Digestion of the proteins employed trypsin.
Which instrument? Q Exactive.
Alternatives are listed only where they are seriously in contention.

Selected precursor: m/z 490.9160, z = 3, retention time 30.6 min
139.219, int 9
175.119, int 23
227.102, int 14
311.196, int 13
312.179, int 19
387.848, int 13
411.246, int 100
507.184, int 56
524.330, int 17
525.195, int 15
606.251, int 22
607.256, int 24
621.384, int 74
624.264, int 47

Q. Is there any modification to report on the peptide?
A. No, there is none to report.

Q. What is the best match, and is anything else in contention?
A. EEEHVPEPIVHR
ID confidence: 99%

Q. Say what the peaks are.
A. y1 175.119, internal PE 227.102, y5²⁺ 311.196, y2 312.179, y3 411.246, b4-H2O 507.184, y4 524.330, b4 525.195, b5-H2O 606.251, y5 621.384, b5 624.264

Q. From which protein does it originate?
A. Cardiomyopathy-associated protein 5 (Cmya5, E9QLJ0), residues 609 to 620.

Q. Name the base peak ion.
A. m/z 411.246: y3, the last 3 residues (VHR), charge 1+.

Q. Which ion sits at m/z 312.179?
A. m/z 312.179 = y2; the last 2 residues (HR), charge 1+.